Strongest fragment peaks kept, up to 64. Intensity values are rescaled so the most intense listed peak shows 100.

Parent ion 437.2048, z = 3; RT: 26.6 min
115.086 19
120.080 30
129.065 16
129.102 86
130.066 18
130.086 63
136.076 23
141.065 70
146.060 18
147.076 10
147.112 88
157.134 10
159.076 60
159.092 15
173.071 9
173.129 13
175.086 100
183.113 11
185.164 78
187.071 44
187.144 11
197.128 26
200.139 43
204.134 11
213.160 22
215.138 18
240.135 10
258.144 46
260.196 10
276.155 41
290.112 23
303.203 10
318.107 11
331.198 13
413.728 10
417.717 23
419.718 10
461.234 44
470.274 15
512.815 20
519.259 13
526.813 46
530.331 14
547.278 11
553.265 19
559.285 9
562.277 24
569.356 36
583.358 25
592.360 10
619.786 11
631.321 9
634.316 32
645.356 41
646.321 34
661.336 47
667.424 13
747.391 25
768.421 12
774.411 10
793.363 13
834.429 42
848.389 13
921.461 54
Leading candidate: ADW(+15.99)SSLSRDEK
Match confidence: 90%
Mods: oxidation on W3; Chemical formula: C54H84N16O22; Calculated mass: 1308.5946 Da; Error: -1.6 ppm; Matched intensity: 42%; Cleavages seen: 9 of 10; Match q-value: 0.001; Protein's organism: Mus musculus; Observed mass: 1308.593 Da; Stretches of unproven order: R8-D9
Interpreted peaks: y1-H2O+ = 129.102, y2-NH3++ = 130.066, y1-NH3+ = 130.086, y1+ = 147.112, a2+ = 159.076, imm W = 159.092, b2+ = 187.071, y2-H2O+ = 258.144, y2+ = 276.155, y7++ = 417.717, y8++ = 461.234, y4+ = 547.278, y9-H2O++ = 553.265, y9++ = 562.277, y10++ = 619.786, y5+ = 634.316, y6+ = 747.391, y7+ = 834.429, y8+ = 921.461

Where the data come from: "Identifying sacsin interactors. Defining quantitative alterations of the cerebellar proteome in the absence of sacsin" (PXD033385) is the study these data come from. The study's record names Homo sapiens and Mus musculus. The sample: strain: C57BL/6; material: cerebellum; genotype: wild type; extract: whole tissue lysate (8 M urea); method: Orbitrap Exploris 480. For digestion, trypsin was used. Precursor fragmentation: HCD.